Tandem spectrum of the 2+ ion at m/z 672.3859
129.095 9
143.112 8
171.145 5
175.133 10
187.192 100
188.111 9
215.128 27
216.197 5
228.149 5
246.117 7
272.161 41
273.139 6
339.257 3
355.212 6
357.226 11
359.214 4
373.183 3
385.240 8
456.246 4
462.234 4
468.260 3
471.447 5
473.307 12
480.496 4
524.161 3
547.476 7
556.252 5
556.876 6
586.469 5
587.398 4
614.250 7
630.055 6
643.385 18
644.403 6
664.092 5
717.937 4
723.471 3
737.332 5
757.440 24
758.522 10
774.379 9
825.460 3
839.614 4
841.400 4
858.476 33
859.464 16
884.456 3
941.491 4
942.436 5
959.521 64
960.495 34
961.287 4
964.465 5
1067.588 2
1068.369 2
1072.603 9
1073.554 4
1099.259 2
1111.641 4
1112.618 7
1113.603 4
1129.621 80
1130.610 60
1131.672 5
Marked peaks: [(272.161, "b3"), (385.240, "b4"), (456.246, "y4-NH3"), (643.385, "y6"), (757.440, "y7"), (858.476, "y8"), (959.521, "y9"), (1072.603, "y10"), (1112.618, "y11-NH3"), (1113.603, "y11-NH3+i"), (1129.621, "y11"), (1130.610, "y11+i")]
Top hit: TIGLTTNGINLAR
Est. probability: 99%
Mods: none
Formula: C57H102N18O19
Precursor error: +0.3 ppm
Matched intensity: 45%
Backbone bonds with an ion: 6 of 12
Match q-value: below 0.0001
Species: Mus musculus
Observed mass: 1342.757 Da

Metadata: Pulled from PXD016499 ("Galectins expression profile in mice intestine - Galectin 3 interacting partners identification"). Species: Mus musculus. Recorded for this sample: strain: C57BL/6; material: jejunum enterocytes. Proteins were digested with trypsin. MS/MS fragmentation: HCD.